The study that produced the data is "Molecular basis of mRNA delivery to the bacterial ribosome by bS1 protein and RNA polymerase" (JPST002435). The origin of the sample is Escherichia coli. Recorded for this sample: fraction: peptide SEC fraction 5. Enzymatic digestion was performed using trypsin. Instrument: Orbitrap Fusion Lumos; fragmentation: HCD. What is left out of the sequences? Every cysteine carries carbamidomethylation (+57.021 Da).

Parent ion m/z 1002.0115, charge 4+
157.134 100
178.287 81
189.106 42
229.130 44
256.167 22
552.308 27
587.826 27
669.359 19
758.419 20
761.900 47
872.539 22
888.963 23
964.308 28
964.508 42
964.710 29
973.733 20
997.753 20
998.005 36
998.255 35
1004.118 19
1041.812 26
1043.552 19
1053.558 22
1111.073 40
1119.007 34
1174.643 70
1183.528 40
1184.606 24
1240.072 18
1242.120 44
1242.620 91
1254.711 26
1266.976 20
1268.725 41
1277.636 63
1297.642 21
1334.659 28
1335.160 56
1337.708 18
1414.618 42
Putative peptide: AIQLHPLVCAAYNADFDGDQMAVHVPLTLE[Methyl]AQLE[Methyl]AR
Estimated confidence: very weak
Precursor neutral mass: 4004.017 Da
Explained peaks:
157.134 100 a2
178.287 81 none
189.106 42 none
229.130 44 y2-NH3
256.167 22 none
552.308 27 b10++
587.826 27 b11++
669.359 19 b12++
758.419 20 none
761.900 47 b14++
872.539 22 b8
888.963 23 none
964.308 28 none
964.508 42 none
964.710 29 none
973.733 20 none
997.753 20 prec-NH3++++
998.005 36 prec-NH3++++ iso1
998.255 35 prec-NH3++++ iso2
1004.118 19 none
1041.812 26 none
1043.552 19 none
1053.558 22 y19++
1111.073 40 y20++
1119.007 34 none
1174.643 70 b11
1183.528 40 none
1184.606 24 y21++
1240.072 18 none
1242.120 44 y22++
1242.620 91 y22++ iso1
1254.711 26 none
1266.976 20 none
1268.725 41 y11
1277.636 63 y23++
1297.642 21 none
1334.659 28 y24++
1335.160 56 y24++ iso1
1337.708 18 b12
1414.618 42 none